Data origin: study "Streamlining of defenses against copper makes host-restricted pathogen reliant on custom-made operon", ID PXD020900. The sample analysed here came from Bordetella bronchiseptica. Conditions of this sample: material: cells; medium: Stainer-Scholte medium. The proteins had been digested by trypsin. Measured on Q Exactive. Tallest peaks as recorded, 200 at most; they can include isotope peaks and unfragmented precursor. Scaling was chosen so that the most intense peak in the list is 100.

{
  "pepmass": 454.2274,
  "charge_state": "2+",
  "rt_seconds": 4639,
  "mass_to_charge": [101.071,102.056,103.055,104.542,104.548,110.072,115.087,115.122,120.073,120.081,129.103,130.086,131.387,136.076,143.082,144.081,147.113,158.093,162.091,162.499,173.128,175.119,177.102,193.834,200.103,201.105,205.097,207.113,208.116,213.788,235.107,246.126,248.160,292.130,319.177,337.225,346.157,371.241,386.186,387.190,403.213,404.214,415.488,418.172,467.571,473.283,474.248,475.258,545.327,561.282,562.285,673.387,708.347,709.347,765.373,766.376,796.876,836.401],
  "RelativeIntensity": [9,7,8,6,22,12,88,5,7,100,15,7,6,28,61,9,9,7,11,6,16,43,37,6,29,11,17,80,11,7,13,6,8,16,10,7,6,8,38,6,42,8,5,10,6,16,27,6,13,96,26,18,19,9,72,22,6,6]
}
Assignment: AAGFSAPMR
Estimated probability: 99%
Close rivals: none found
Modifications: none
Elemental formula: C39H62N12O11S
Calculated monoisotopic mass: 906.4382 Da
From protein: ADP-L-glycero-D-manno-heptose-6-epimerase (hldD, Q7WGU9)
Residues: 304-312
Protein's organism: Bordetella bronchiseptica
Precursor neutral mass: 906.440 Da
Residues the ladder does not order: P7-M8
Identified fragments:
115.087  a2
120.081  Imm-F
143.082  b2
158.093  y1-17
175.119  y1
177.102  int(GF-28)
200.103  b3
205.097  int(GF)
207.113  int(FS-28)
208.116  int(FS-28) iso1
235.107  int(FS)
292.130  int(GFS)
386.186  y3-17
387.190  y3-17 iso1
403.213  y3
404.214  y3 iso1
474.248  y4
561.282  y5
562.285  y5 iso1
708.347  y6
709.347  y6 iso1
765.373  y7
766.376  y7 iso1